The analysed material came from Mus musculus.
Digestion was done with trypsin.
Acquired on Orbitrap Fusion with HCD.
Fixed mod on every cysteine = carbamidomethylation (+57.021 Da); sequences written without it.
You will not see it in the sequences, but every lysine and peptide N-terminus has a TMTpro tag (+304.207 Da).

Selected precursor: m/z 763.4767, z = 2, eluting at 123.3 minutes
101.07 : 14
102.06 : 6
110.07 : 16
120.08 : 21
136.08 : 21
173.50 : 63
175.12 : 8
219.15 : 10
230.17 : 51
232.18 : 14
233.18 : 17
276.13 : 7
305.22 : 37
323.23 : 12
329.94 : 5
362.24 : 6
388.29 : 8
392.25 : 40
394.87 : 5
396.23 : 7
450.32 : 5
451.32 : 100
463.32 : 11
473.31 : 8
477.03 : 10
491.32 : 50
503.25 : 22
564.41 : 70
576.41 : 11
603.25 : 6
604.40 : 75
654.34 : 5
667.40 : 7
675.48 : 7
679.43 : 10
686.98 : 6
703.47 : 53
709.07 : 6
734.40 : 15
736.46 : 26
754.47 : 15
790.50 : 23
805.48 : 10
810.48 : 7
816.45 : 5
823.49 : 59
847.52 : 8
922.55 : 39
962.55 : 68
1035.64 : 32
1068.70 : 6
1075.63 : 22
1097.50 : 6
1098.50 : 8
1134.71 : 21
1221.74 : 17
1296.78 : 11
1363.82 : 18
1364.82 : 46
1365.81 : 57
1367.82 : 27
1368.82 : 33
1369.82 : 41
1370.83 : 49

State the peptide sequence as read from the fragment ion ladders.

The neutral mass calculated from the precursor m/z 763.4767 and charge 2+ is 1524.939 Da.

y ions in order from the C-terminus, measured from water plus a proton (19.018):
y1 451.32: +432.30 = K(+304.21)
y2 564.41: +113.09 = L/I
y3 679.43: +115.02 = D
y4 736.46: +57.03 = G
y5 823.49: +87.03 = S
y6 922.55: +99.06 = V
y7 1035.64: +113.09 = L/I
y8 1134.71: +99.07 = V
Subtract the last y ion from the whole peptide (MH+): 391.24 = S with the terminal +304.21

b series, N-terminal residue first, counted from a proton (1.007):
b1 392.25: +391.24 = S with the terminal +304.21
b2 491.32: +99.07 = V
b3 604.40: +113.08 = L/I
b4 703.47: +99.07 = V
b5 790.50: +87.03 = S
b6 847.52: +57.02 = G
b7 962.55: +115.03 = D
b8 1075.63: +113.08 = L/I
The gap from the last b ion to the whole peptide (MH+, less water) is 432.31, which corresponds to K(+304.21)

SVLVSGDIK is the matched peptide, and its calculated mass is 1524.937 Da. The mass differences alone cannot distinguish L from I.

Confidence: confident
Interpreted peaks:
451.32 y1
604.40 b3
564.41 y2
962.55 b7
823.49 y5
703.47 b4
491.32 b2
392.25 b1
922.55 y6
305.22 cleaved tag
1035.64 y7
736.46 y4
790.50 b5
1075.63 b8
1134.71 y8
754.47 prec-18(2+)
576.41 a3
463.32 a2
805.48 y5-18
679.43 y3
847.52 b6
473.31 b2-18
675.48 a4